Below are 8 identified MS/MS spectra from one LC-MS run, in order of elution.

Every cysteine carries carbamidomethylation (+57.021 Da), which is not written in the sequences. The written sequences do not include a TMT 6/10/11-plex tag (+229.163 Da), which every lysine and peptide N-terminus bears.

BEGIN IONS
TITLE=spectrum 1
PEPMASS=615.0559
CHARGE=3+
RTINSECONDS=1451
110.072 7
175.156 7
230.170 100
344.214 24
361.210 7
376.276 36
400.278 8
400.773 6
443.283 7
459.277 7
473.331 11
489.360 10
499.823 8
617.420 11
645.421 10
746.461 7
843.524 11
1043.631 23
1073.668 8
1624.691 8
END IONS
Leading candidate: NVKPTVEQLK [99%]
Modifications: only the fixed ones
Calculated mass: 1842.1547 Da
Mass error: -4.8 ppm
Species: Danio rerio
What each peak is: 230.170 -> whole tag, 344.214 -> b1, 376.276 -> y1, 400.773 -> b3²⁺, 443.283 -> b2, 489.360 -> y2, 499.823 -> b5²⁺, 617.420 -> y3, 746.461 -> y4, 1043.631 -> y7

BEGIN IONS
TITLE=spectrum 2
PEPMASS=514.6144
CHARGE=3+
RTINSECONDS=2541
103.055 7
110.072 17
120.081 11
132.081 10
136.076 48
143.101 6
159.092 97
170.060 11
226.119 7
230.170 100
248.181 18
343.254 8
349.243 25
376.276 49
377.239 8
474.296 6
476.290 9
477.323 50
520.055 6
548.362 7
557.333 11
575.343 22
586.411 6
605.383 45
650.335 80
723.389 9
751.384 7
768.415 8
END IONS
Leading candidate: FGTDTWGATK [99%]
Modifications: only the fixed ones
Calculated mass: 1540.8291 Da
Mass error: -5.0 ppm
Species: Danio rerio
What each peak is: 120.081 -> Imm-F, 159.092 -> Imm-W, 230.170 -> whole tag, 349.243 -> a1, 376.276 -> y1, 377.239 -> b1, 477.323 -> y2, 548.362 -> y3, 605.383 -> y4, 650.335 -> b4, 723.389 -> a5, 751.384 -> b5

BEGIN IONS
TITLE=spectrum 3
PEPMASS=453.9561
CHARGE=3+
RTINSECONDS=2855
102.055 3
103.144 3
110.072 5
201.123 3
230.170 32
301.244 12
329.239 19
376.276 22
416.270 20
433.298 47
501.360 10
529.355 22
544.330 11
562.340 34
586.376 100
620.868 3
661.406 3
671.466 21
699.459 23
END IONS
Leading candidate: VSLGLVEGK [99%]
Modifications: only the fixed ones
Calculated mass: 1358.8539 Da
Mass error: -5.5 ppm
What each peak is: 102.055 -> Imm-E, 201.123 -> int(SL), 230.170 -> whole tag, 301.244 -> a1, 329.239 -> b1, 376.276 -> y1, 416.270 -> b2, 433.298 -> y2, 501.360 -> a3, 529.355 -> b3, 544.330 -> y3-H2O, 562.340 -> y3, 586.376 -> b4, 661.406 -> y4, 671.466 -> a5, 699.459 -> b5

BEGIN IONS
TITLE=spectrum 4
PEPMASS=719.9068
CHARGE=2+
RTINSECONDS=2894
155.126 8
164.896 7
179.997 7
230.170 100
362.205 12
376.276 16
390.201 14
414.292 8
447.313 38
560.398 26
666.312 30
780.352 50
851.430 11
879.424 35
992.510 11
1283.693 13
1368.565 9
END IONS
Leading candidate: CFENVLAK [99%]
Modifications: only the fixed ones
Calculated mass: 1437.8056 Da
Mass error: -4.5 ppm
Species: Danio rerio
What each peak is: 230.170 -> whole tag, 362.205 -> a1, 376.276 -> y1, 390.201 -> b1, 447.313 -> y2, 560.398 -> y3, 666.312 -> b3, 780.352 -> b4, 851.430 -> a5, 879.424 -> b5, 992.510 -> b6

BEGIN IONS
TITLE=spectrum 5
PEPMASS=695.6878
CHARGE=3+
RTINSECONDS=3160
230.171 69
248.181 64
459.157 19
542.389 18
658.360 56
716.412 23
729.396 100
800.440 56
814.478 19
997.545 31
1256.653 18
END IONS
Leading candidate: LDEAAAQCPSPPSFIPR [90%]
Modifications: only the fixed ones
Calculated mass: 2084.0564 Da
Mass error: -7.1 ppm
Species: Danio rerio
What each peak is: 230.171 -> whole tag, 658.360 -> b4, 716.412 -> y6, 729.396 -> b5, 800.440 -> b6, 997.545 -> y9

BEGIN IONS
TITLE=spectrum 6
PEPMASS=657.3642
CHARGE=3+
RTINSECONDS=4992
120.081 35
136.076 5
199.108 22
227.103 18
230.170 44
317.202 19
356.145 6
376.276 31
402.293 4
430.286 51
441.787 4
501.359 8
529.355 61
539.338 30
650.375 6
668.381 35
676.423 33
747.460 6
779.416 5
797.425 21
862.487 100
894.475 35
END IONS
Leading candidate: SLVFADLTPEEYK [99%]
Modifications: only the fixed ones
Calculated mass: 1969.0814 Da
Mass error: -5.4 ppm
Species: Danio rerio
What each peak is: 120.081 -> Imm-F, 136.076 -> Imm-Y, 199.108 -> int(TP), 227.103 -> int(PE), 230.170 -> whole tag, 317.202 -> b1, 356.145 -> int(PEE), 376.276 -> y1, 402.293 -> a2, 430.286 -> b2, 501.359 -> a3, 529.355 -> b3, 539.338 -> y2, 650.375 -> y3-H2O, 668.381 -> y3, 676.423 -> b4, 747.460 -> b5, 779.416 -> y4-H2O, 797.425 -> y4, 862.487 -> b6, 894.475 -> y5

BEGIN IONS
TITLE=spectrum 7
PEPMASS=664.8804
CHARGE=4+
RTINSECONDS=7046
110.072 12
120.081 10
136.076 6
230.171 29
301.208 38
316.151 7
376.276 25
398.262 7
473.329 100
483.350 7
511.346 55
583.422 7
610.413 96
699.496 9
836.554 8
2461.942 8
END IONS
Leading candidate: APIVISDAGIFNTYEHLLPK [90%]
Modifications: only the fixed ones
Calculated mass: 2655.5042 Da
Mass error: -4.4 ppm
Species: Danio rerio
What each peak is: 110.072 -> Imm-H, 120.081 -> Imm-F, 136.076 -> Imm-Y, 230.171 -> whole tag, 301.208 -> b1, 316.151 -> int(ISD), 376.276 -> y1, 398.262 -> b2, 473.329 -> y2, 483.350 -> a3, 511.346 -> b3, 610.413 -> b4, 699.496 -> y4, 836.554 -> y5

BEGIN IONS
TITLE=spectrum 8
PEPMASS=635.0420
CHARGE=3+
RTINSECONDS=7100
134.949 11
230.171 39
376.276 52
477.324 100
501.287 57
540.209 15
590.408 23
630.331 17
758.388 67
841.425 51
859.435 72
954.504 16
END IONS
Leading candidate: GVDEQTIIDILTK [99%]
Modifications: only the fixed ones
Calculated mass: 1902.1079 Da
Mass error: -2.0 ppm
Species: Danio rerio
What each peak is: 230.171 -> whole tag, 376.276 -> y1, 477.324 -> y2, 501.287 -> b3, 590.408 -> y3, 630.331 -> b4, 758.388 -> b5, 841.425 -> b6-H2O, 859.435 -> b6, 954.504 -> b7-H2O

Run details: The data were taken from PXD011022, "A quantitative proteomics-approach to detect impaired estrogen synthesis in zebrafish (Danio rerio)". The sample is from Danio rerio. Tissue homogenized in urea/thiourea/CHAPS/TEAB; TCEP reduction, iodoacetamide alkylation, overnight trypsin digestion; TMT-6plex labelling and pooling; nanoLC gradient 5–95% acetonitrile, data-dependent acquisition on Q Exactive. Sample conditions: material: liver; time: 21 days exposure. enzyme=trypsin. Source instrument: Q Exactive.